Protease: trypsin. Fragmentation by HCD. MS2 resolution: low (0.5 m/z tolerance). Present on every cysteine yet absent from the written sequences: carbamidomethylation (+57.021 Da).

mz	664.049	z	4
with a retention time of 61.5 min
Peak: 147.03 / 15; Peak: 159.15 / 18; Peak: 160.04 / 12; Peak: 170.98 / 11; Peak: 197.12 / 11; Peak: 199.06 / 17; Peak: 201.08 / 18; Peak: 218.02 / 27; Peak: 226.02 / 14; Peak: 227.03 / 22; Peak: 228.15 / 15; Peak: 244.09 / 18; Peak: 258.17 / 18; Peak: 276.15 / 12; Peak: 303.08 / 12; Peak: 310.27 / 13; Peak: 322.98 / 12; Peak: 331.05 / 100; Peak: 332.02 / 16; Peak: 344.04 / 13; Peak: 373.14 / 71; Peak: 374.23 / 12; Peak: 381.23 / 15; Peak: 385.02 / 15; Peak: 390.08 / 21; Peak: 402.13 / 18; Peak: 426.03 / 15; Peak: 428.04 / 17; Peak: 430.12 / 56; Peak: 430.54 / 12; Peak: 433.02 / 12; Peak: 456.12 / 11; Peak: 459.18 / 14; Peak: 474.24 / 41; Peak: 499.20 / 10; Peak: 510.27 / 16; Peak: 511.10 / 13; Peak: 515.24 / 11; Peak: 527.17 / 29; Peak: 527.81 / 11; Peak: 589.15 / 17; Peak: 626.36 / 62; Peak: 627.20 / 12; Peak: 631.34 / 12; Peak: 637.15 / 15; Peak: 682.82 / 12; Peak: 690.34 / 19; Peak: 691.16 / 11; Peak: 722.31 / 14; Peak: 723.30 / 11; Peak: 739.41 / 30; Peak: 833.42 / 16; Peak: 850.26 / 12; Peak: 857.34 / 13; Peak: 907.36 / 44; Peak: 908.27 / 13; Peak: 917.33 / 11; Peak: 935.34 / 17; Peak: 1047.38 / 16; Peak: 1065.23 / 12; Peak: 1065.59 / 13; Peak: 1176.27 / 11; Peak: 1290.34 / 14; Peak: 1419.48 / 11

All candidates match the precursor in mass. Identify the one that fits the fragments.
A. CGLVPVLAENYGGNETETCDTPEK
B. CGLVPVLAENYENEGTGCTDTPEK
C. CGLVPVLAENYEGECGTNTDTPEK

Result: B, CGLVPVLAENYENEGTGCTDTPEK. Ion types: b and y; matched: 14 for A, 16 for B and 12 for C.

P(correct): 99%
Fragment assignments: 147.03 [y1], 218.02 [b2], 276.15 [y2], 303.08 [a3], 331.05 [b3], 373.14 [y3], 374.23 [y3 isotope], 430.12 [b4], 474.24 [y4], 499.20 [a5], 527.17 [b5], 589.15 [y5], 626.36 [b6], 627.20 [b6 isotope], 690.34 [y6], 691.16 [y6 isotope], 739.41 [b7], 850.26 [y7], 907.36 [y8], 908.27 [y8 isotope], 1047.38 [y10-H2O]